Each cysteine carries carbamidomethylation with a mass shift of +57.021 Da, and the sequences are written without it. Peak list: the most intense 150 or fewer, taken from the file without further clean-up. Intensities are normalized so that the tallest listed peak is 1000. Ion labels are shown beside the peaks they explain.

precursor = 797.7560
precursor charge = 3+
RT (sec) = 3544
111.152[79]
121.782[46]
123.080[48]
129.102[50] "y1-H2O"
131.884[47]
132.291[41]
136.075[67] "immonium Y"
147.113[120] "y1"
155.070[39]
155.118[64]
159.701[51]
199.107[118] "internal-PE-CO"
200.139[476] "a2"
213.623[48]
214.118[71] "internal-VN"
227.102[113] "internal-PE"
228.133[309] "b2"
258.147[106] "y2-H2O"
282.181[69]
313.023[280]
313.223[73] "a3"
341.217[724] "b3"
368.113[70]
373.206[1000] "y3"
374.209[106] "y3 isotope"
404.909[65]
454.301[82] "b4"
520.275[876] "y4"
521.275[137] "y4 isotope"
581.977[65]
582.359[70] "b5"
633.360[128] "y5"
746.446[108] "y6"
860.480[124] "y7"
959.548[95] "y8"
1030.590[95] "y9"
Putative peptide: NLLLQYNSGEDLAVNIIFPEK selected as M+1
Est. probability: 0.90
PTMs: none
Formula: C109H172N26O34
Calculated mass: 2389.2529 Da
Share of listed intensity explained: 83%
Source protein: Protein delta homolog 1 (DLK1, P80370)
Species: Homo sapiens
Neutral mass: 2390.246 Da (M+1 peak)
Residues whose order the peaks leave open: N1-L2, Y6-L12, P19-E20

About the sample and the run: The origin of the sample is Homo sapiens. Cleavage enzyme: trypsin. Spectra were acquired by HCD fragmentation.